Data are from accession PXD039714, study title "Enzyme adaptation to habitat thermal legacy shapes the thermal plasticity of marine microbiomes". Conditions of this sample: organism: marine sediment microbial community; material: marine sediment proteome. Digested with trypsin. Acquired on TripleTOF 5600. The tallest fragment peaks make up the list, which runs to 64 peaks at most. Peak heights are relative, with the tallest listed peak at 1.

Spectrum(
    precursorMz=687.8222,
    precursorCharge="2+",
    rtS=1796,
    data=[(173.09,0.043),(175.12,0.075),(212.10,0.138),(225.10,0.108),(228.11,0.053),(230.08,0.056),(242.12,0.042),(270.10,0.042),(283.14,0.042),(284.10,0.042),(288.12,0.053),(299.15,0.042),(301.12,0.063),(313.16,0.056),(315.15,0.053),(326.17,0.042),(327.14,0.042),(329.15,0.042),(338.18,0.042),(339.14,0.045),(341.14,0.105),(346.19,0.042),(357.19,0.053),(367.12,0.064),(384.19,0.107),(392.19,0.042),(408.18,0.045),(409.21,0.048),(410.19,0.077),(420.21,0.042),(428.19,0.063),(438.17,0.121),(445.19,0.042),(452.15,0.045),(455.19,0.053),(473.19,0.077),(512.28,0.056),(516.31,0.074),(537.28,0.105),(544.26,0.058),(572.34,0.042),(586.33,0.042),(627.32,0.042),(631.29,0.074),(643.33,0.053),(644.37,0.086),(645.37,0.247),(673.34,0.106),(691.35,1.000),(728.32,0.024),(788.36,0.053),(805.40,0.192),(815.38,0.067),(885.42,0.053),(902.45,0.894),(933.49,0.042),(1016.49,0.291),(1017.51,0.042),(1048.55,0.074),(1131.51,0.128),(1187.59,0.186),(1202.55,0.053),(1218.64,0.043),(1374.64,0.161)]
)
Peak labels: y1 175.12, y2 338.18, y5 537.28, y7 691.35, y8 805.40, y9 902.45, y10 1016.49, y11 1131.51, y12 1202.55, b2 173.09, b5 473.19, y3-NH3 392.19, y8-NH3 788.36, y9-NH3 885.42, b4-H2O 341.14, b5-H2O 455.19, p 1374.64, int NP 212.10, int DN 230.08
Proposed sequence: ATADNPNPGGAAYR
Certainty: 99%
Mods: none; Elemental formula: C57H87N19O21; Precursor error: -1.8 ppm; Intensity explained: 55%; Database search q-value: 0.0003; Stretches of unproven order: A1-T2, P8-G9, G10-A12